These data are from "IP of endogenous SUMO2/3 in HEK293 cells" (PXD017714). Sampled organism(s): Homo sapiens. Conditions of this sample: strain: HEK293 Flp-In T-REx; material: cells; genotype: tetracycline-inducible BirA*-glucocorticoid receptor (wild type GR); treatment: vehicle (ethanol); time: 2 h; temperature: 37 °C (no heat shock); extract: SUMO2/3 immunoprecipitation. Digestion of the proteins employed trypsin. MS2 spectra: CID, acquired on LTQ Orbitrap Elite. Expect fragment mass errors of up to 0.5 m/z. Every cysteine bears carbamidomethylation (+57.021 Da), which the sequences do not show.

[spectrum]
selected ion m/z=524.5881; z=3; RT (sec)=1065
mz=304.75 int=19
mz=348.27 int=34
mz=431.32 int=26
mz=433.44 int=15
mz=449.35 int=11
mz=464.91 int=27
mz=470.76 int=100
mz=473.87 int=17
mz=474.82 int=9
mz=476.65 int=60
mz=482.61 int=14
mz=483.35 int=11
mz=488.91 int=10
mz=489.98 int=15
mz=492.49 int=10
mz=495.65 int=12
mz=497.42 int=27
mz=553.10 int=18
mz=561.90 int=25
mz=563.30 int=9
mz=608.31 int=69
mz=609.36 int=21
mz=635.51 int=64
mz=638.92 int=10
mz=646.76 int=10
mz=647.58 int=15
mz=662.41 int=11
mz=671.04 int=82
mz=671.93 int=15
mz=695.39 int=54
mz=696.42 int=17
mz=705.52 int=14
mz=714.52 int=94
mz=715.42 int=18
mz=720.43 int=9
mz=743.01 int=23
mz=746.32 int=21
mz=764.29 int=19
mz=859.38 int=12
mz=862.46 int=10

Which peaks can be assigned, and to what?
y5²⁺ 304.75 | y6²⁺ 348.27 | y8²⁺ 433.44 | b10-H2O²⁺ 473.87 | y13³⁺ 476.65 | b10²⁺ 482.61 | y10²⁺ 561.90 | y5 608.31 | y5 isotope 609.36 | y11²⁺ 635.51 | y12²⁺ 671.04 | y6 695.39 | y6 isotope 696.42 | y13²⁺ 714.52 | y14²⁺ 743.01 | b8 764.29

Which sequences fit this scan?
SGSAM[+15.9949]QEGLSPNHLK
Confidence: confident
Alternatives: none

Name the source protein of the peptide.
Prospero homeobox protein 1 (PROX1, Q92786), residues 572 to 586.

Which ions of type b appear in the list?
b8 and b10.

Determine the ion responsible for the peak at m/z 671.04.
m/z 671.04 is assigned as y12²⁺, that is, the last 12 residues (AMQEGLSPNHLK), charge 2+.